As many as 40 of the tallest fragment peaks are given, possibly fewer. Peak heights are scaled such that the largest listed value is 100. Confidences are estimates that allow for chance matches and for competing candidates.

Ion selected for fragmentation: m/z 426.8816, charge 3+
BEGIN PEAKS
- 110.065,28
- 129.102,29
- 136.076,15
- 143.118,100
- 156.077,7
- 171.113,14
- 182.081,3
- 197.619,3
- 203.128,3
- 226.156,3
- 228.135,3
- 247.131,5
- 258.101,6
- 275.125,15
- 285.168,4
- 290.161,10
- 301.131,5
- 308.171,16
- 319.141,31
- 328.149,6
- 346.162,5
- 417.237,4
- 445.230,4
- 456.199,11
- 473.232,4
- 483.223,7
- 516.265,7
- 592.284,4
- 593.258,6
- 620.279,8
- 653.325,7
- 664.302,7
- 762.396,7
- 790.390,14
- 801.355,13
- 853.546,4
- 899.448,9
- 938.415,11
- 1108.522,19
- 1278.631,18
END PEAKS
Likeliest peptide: AVGIHHAHHHY
Probability correct: 99%
Monoisotopic mass: 1277.6166 Da
Precursor mass error: +5.0 ppm
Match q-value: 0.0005
Taxon: Homo sapiens
Observed mass: 1277.623 Da
Stretches of unproven order: A1-V2
Labelled peaks:
BEGIN PEAKS
- 110.065,28 = unassigned
- 129.102,29 = unassigned
- 136.076,15 = immonium Y
- 143.118,100 = a2
- 156.077,7 = unassigned
- 171.113,14 = b2
- 182.081,3 = y1
- 197.619,3 = unassigned
- 203.128,3 = unassigned
- 226.156,3 = unassigned
- 228.135,3 = b3
- 247.131,5 = int. HH-CO
- 258.101,6 = unassigned
- 275.125,15 = int. HH
- 285.168,4 = unassigned
- 290.161,10 = unassigned
- 301.131,5 = y2-H2O
- 308.171,16 = b6 2+
- 319.141,31 = y2
- 328.149,6 = unassigned
- 346.162,5 = int. HHA
- 417.237,4 = unassigned
- 445.230,4 = int. GIHH
- 456.199,11 = y3
- 473.232,4 = unassigned
- 483.223,7 = int. HHAH
- 516.265,7 = unassigned
- 592.284,4 = unassigned
- 593.258,6 = y4
- 620.279,8 = unassigned
- 653.325,7 = unassigned
- 664.302,7 = y5
- 762.396,7 = unassigned
- 790.390,14 = unassigned
- 801.355,13 = y6
- 853.546,4 = unassigned
- 899.448,9 = unassigned
- 938.415,11 = y7
- 1108.522,19 = y9
- 1278.631,18 = precursor
END PEAKS

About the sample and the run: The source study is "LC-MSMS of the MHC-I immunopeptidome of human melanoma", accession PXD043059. The specimen is from Homo sapiens. Sample details: extract: MHC class I immunoprecipitated peptides. Note that the peptides were measured with no protease digestion. The instrument used was orbitrap.